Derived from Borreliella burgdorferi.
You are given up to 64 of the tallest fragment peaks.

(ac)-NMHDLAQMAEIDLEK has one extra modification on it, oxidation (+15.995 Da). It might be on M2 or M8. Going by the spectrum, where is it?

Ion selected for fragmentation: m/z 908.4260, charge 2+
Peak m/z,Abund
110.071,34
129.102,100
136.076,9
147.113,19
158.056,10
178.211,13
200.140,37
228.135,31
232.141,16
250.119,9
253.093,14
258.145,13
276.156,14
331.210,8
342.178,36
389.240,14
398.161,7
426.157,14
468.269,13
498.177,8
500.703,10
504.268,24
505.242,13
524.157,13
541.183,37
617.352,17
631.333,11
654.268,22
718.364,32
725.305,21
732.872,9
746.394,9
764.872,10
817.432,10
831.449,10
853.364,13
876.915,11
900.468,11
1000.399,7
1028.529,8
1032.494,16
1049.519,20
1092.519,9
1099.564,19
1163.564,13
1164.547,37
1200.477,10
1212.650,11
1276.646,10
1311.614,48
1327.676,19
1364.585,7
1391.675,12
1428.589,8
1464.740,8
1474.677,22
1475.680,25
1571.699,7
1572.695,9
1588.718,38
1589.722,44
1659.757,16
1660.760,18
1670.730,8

Localization to M8 is in line with y13++ at 764.872, y10 at 1163.564 and y12 at 1391.675; localization to M2 is not. The modification is placed on M8, which gives (ac)-NMHDLAQM(ox)AEIDLEK.

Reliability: 90%
Fragment assignments:
immonium H	110.071
y1-H2O	129.102
y1	147.113
y2-H2O	258.145
y2	276.156
y3	389.240
y4	504.268
y5	617.352
y13-CH4SO++	732.872
y6	746.394
y13++	764.872
y7	817.432
y8-CH4SO	900.468
y9-CH4SO	1028.529
y9	1092.519
y10-CH4SO	1099.564
y10	1163.564
y11-CH4SO	1212.650
y11	1276.646
y12-CH4SO	1327.676
y12	1391.675
y13-CH4SO	1464.740